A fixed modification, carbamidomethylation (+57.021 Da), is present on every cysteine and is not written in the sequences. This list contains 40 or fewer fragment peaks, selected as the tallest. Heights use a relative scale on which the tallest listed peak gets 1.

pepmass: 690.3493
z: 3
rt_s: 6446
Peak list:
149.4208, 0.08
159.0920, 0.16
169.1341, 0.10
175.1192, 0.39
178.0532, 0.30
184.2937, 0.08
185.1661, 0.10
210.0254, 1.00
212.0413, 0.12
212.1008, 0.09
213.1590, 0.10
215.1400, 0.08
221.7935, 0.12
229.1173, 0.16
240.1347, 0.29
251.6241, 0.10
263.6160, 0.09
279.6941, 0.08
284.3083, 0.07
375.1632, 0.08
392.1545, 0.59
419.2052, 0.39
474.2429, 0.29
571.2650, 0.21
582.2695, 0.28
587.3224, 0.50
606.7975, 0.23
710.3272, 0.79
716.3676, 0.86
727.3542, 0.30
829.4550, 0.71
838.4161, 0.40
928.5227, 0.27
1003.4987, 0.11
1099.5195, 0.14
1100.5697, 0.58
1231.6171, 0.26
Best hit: RFDYQKMGDVLEINNAR (confidence 0.99)
PTMs: none
Formula: C89H141N27O28S
Error: +4.9 ppm
Organism: Leishmania tarentolae
Precursor neutral mass: 2068.026 Da
Order not fixed by the main ion series: R1-D3, G8-D9, N14-A16
Peak annotations:
175.1192 → y1+ +R
474.2429 → y4+ +NNA
587.3224 → y5+ +I
716.3676 → y6+ +E
829.4550 → y7+ +L
928.5227 → y8+ +V
1100.5697 → y10+ +GD
1231.6171 → y11+ +M
419.2052 → b3+ +RFD
582.2695 → b4+ +Y
710.3272 → b5+ +Q
838.4161 → b6+ +K
571.2650 → b9++ +MGD
185.1661 → int VL-CO
213.1590 → int VL

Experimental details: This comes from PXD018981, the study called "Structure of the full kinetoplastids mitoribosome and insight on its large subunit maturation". Organisms in this study: Leishmania tarentolae and Trypanosoma cruzi cruzi. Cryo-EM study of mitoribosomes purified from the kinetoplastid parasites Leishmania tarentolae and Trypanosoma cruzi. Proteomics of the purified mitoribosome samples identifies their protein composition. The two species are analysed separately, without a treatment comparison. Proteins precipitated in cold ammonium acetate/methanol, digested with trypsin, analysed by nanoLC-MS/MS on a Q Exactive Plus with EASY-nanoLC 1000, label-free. The protein sample was treated with trypsin for digestion. The fragmentation method was HCD.